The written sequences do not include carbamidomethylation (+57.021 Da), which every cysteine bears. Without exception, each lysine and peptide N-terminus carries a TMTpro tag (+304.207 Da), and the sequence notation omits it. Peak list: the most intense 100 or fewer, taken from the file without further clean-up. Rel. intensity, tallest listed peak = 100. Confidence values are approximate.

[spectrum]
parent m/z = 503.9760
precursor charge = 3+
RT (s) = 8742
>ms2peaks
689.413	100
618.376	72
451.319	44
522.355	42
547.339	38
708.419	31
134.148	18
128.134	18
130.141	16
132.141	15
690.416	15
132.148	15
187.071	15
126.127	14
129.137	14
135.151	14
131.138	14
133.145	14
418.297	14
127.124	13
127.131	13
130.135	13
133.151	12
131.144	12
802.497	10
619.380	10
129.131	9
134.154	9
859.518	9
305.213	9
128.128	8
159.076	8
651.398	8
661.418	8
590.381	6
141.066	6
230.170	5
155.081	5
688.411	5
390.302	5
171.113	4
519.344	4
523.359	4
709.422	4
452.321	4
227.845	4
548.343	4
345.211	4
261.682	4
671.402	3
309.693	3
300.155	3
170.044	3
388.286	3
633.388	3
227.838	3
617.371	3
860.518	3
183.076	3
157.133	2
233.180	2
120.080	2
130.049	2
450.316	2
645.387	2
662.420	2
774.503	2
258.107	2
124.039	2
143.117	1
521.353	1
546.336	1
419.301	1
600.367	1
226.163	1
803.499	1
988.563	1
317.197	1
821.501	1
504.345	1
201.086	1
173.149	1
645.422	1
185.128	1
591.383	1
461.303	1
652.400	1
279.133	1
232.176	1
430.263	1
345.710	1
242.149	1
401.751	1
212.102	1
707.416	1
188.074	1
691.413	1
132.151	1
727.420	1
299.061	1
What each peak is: 126.127: tag reporter, 127.124: tag reporter, 127.131: tag reporter, 128.128: tag reporter, 128.134: tag reporter, 129.131: tag reporter, 129.137: tag reporter, 130.135: tag reporter, 130.141: tag reporter, 131.138: tag reporter, 131.144: tag reporter, 132.141: tag reporter, 132.148: tag reporter, 132.151: tag reporter, 133.145: tag reporter, 133.151: tag reporter, 134.148: tag reporter, 134.154: tag reporter, 135.151: tag reporter, 143.117: internal-LG-CO, 157.133: internal-AL-CO, 159.076: internal-GE-CO, 171.113: internal-LG, 183.076: internal-EA-H2O, 185.128: internal-AL, 187.071: internal-GE, 188.074: internal-GE isotope, 201.086: internal-EA, 226.163: y1++, 242.149: internal-ALG, 258.107: internal-GEA, 261.682: y2++, 300.155: internal-LGE, 305.213: whole tag, 317.197: y3-H2O++, 390.302: a1+, 418.297: b1+, 419.301: b1+ isotope, 451.319: y1+, 452.321: y1+ isotope, 504.345: y2-H2O+, 519.344: a2+, 522.355: y2+, 523.359: y2+ isotope, 547.339: b2+, 548.343: b2+ isotope, 590.381: a3+, 591.383: a3+ isotope, 600.367: b3-H2O+, 618.376: b3+, 619.380: b3+ isotope, 633.388: y3-H2O+, 651.398: y3+, 652.400: y3+ isotope, 661.418: a4+, 662.420: a4+ isotope, 671.402: b4-H2O+, 689.413: b4+, 690.416: b4+ isotope, 691.413: b4+ 2nd isotope, 708.419: y4+, 709.422: y4+ isotope, 774.503: a5+, 802.497: b5+, 803.499: b5+ isotope, 821.501: y5+, 859.518: b6+, 860.518: b6+ isotope, 988.563: b7+
Plausible peptides:
1) LEAALGEAK	99%
Mods: only the fixed ones; Precursor error: +0.2 ppm; Explained intensity: 92%; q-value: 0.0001; Protein: Prelamin-A/C (LMNA, P02545); Protein positions: 172-180; Organism: Homo sapiens

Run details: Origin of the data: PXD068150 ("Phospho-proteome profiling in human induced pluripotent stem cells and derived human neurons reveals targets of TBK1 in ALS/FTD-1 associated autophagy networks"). Species: Homo sapiens. The sample: method: TMTpro 18-plex, Orbitrap HCD MS2. The digest was prepared with trypsin. Note that fragmentation was by HCD.